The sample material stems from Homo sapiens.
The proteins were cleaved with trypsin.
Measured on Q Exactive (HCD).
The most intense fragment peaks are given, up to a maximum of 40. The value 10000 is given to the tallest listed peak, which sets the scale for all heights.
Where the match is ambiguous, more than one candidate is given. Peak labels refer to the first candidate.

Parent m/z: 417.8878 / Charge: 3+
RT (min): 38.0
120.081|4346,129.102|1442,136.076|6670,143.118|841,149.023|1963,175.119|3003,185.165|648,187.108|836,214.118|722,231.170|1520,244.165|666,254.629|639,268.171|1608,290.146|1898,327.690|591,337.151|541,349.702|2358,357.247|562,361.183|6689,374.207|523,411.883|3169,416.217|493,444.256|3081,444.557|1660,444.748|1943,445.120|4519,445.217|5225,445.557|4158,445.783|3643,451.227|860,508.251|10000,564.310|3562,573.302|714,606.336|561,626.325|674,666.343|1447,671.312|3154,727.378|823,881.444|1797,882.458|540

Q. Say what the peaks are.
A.
ion	m/z
imm(F)	120.081
imm(Y)	136.076
y1	175.119
y4^2+	254.629
y2	290.146
y3	361.183
int. PLY	374.207
precursor-H2O^3+	411.883
b4-NH3	451.227
y4	508.251
b5-NH3	564.310
precursor^2+	626.325
y5	671.312
b6-NH3	727.378
y7	881.444

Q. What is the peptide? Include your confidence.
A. QNKPLYFADR
Probability correct: 99%

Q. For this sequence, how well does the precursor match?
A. Expected m/z 417.8875; deviation +0.6 ppm.

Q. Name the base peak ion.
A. The peak at m/z 508.251 belongs to y4, i.e. the last 4 residues (FADR), charge 1+.

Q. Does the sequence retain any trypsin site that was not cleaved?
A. Count: 0.